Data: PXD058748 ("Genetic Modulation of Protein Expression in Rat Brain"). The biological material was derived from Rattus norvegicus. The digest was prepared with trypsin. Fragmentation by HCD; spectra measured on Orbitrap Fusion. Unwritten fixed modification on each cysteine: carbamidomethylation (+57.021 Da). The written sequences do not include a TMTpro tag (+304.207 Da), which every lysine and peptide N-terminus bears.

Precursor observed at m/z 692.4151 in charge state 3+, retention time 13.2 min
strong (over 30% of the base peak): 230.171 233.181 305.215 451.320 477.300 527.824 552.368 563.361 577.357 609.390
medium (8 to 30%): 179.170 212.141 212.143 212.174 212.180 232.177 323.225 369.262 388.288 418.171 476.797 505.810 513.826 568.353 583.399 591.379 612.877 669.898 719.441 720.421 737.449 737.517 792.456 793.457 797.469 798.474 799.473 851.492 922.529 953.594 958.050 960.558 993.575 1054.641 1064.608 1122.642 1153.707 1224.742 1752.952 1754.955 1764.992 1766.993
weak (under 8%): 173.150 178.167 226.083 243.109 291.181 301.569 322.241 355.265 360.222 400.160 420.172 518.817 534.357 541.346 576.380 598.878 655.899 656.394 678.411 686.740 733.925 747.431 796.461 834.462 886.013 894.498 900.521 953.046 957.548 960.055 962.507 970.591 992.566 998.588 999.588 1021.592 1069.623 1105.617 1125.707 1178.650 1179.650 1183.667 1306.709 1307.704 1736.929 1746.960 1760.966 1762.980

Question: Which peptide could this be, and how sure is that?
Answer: KTDTVANQGTK
Certainty: confident
Other contenders: n/a

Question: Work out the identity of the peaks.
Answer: 477.30 is b3²⁺, 609.39 is y3, 451.32 is y1, 527.82 is b4²⁺, 305.22 is intact tag, 552.37 is y2, 577.36 is b5²⁺, 922.53 is y6, 720.42 is y4-NH3, 612.88 is b6²⁺, 851.49 is y5, 669.90 is b7²⁺, 737.45 is y4, 737.52 is b1, 953.59 is b3, 369.26 is b1²⁺, 1122.64 is y8, 1153.71 is b5, 1054.64 is b4, 591.38 is y3-H2O, 1224.74 is b6, 568.35 is b5-H2O²⁺, 719.44 is y4-H2O, 518.82 is b4-H2O²⁺, 733.93 is b8²⁺, 686.74 is p-NH3³⁺, 1125.71 is a5, 243.11 is internal NQ, 1021.59 is y7, 834.46 is y5-NH3, 1105.62 is y8-NH3, 360.22 is y4-H2O²⁺, 534.36 is y2-H2O

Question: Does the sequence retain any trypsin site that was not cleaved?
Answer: 1 skipped, after K1.